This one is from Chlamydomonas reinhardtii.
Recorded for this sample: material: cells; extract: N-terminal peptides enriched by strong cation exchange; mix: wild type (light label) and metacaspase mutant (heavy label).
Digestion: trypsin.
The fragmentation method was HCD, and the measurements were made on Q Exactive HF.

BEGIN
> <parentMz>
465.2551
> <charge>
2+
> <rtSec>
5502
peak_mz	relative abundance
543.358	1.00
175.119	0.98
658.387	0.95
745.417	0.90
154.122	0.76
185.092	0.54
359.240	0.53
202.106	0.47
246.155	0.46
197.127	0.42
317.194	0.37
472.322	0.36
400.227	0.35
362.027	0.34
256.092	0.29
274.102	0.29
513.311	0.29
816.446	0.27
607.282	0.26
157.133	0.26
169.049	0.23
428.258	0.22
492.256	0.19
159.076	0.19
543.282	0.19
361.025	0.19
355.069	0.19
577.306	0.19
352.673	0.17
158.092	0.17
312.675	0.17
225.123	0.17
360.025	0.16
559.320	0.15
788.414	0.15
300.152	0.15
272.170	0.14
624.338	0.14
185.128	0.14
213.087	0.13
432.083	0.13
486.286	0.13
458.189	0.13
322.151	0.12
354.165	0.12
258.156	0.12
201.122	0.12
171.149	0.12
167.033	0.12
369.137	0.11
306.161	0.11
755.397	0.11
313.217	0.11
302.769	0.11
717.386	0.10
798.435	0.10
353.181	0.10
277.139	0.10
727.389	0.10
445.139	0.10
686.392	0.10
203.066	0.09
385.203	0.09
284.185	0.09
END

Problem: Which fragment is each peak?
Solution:
ion	m/z
y1	175.119
y2	246.155
y3	359.240
y4	472.322
y5	543.358
y6	658.387
y7	745.417
b2	185.092
b5	458.189
b8	755.397
y1-NH3	158.092
b4-H2O	369.137
int. AL-CO	157.133
int. AS	159.076
int. AL	185.128
int. SD	203.066
int. ASD-H2O	256.092
int. ASD	274.102

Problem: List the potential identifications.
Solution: (ac)-AASDALLAR - 99%